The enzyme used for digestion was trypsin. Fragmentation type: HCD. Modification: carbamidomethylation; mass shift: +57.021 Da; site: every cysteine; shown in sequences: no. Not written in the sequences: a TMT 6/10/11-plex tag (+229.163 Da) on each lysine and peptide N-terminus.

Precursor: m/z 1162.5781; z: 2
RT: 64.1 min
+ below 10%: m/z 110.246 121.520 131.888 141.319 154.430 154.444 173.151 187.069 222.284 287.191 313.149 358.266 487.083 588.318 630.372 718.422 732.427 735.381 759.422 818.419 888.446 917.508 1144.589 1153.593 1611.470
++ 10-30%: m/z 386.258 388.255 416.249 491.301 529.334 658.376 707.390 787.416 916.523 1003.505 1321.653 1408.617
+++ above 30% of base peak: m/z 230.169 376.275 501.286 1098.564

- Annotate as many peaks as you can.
  - 376.275: y(1) +K
- 491.301: y(2) +D
- 718.422: y(4) +NL
- 916.523: y(6) +PT
- 416.249: b(1) +W
- 529.334: b(2) +L
- 658.376: b(3) +E
- 787.416: b(4) +E
- 1003.505: b(6) +TD
- 1408.617: b(11)
- 358.266: y(1)-H2O
- 388.255: a(1)
- 630.372: a(3)
- 759.422: a(4)
- 1153.593: precursor-H2O²⁺
- 313.149: int PTN
- 230.169: tag ion

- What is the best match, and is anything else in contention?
  WLEETDSSSGSPTNLDK (90%)

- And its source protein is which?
  POU domain, class 3, transcription factor 1 (POU3F1, Q03052, Homo sapiens), residues 316 to 332 (not unique: other genes encoding it, 1).

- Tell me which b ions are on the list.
  b1, b2, b3, b4, b6 and b11.

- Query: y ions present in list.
  y1, y2, y4 and y6.